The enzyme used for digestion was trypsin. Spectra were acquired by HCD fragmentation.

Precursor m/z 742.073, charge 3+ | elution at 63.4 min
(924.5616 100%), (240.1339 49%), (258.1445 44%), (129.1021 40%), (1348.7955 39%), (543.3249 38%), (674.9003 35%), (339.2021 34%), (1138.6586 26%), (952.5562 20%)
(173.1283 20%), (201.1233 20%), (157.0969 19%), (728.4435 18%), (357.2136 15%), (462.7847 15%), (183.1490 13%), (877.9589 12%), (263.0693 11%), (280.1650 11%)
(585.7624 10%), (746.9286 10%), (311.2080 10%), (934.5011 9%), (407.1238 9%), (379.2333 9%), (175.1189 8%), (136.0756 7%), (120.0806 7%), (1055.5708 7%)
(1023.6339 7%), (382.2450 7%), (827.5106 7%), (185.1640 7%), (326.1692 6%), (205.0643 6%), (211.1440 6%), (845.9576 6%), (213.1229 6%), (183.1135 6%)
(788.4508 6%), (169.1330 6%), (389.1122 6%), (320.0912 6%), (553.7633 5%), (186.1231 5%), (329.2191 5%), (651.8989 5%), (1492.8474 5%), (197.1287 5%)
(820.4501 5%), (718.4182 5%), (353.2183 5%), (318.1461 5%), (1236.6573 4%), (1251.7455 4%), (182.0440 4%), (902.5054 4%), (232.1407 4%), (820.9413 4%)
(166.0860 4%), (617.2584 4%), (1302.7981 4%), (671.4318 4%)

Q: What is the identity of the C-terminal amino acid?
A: R, arginine.

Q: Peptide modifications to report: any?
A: Yes. Modification list: oxidation on M7 and formylation on S12.

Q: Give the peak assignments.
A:
- 175.1189: y1
- 232.1407: y2
- 543.3249: y5
- 728.4435: y7
- 827.5106: y8
- 924.5616: y9
- 462.7847: y9(2+)
- 1023.6339: y10
- 1138.6586: y11
- 1251.7455: y12
- 1348.7955: y13
- 674.9003: y13(2+)
- 718.4182: y14(2+)
- 1492.8474: y15
- 746.9286: y15(2+)
- 820.4501: y16(2+)
- 877.9589: y17(2+)
- 934.5011: y18(2+)
- 157.0969: b2
- 258.1445: b3
- 357.2136: b4
- 788.4508: y16-64(2+)
- 845.9576: y17-64(2+)
- 902.5054: y18-64(2+)
- 240.1339: b3-18
- 339.2021: b4-18
- 129.1021: a2
- 329.2191: a4
- 169.1330: internal-VP-28
- 173.1283: internal-VT-28
- 183.1135: internal-VT-18
- 183.1490: internal-PI-28
- 186.1231: internal-GK
- 197.1287: internal-VP
- 201.1233: internal-VT
- 205.0643: internal-M[Oxidation]G
- 211.1440: internal-PI
- 263.0693: internal-DM[Oxidation]
- 320.0912: internal-DM[Oxidation]G
- 326.1692: internal-PIS[Formyl]
- 353.2183: internal-VPVG
- 382.2450: internal-PVGK
- 407.1238: internal-DM[Oxidation]GS

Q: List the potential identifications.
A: GVTVIDM[Oxidation]GSPIS[Formyl]VPVGKPTLGR
Match confidence: very likely

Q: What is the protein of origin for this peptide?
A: ATP synthase subunit beta (atpB, A0A6B7ILI1, Scytosiphon promiscuus), residues 77 to 98.

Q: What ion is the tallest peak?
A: Peak m/z 924.5616 -> y9: the last 9 residues (PVGKPTLGR), charge 1+.